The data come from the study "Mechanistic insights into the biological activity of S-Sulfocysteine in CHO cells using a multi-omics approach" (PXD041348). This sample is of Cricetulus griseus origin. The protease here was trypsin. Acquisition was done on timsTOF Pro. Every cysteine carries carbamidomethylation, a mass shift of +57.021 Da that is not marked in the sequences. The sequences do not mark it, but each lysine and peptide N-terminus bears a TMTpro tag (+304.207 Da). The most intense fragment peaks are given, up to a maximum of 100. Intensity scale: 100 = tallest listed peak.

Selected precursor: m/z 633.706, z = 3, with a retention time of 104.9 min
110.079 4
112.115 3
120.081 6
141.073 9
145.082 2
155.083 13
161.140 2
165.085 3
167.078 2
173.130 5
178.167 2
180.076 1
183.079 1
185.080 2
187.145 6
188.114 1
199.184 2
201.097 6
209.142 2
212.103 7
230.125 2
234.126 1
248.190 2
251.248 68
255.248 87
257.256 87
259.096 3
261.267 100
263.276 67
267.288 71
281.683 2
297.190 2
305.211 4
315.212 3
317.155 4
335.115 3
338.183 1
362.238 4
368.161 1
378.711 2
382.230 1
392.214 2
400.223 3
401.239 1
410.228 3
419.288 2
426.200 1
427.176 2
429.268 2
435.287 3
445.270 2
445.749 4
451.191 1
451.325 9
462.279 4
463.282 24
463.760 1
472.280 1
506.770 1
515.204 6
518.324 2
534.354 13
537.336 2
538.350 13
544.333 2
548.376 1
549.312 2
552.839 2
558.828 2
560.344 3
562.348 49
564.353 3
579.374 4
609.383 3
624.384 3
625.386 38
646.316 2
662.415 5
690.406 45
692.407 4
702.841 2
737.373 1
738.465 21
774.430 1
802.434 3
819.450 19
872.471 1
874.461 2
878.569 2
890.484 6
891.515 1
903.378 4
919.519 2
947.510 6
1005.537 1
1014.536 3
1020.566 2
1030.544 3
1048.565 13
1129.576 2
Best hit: GTVQEAGTLLSSK - very strong, 99%
Molecular formula: C70[13C]14H145N17[15N]4O27
Calculated monoisotopic mass: 1898.0970 Da
Bonds covered: 12 of 12
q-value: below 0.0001
Protein: Ankyrin repeat and MYND domain-containing protein 2 (Ankmy2, G3HXA1)
Protein positions: 23-35
Protein's organism: Cricetulus griseus
Precursor neutral mass: 1898.096 Da
Residues whose order the peaks leave open: none
Annotation:
305.211  whole tag
362.238  b1
401.239  LLSS internal
435.287  a2
445.270  b2-18
451.325  y1
463.282  b2
534.354  a3
538.350  y2
544.333  b3-18
562.348  b3
625.386  y3
662.415  a4
690.406  b4
738.465  y4
802.434  b5-17
819.450  b5
872.471  b6-18
890.484  b6
919.519  a7
947.510  b7
1020.566  a8
1030.544  b8-18
1048.565  b8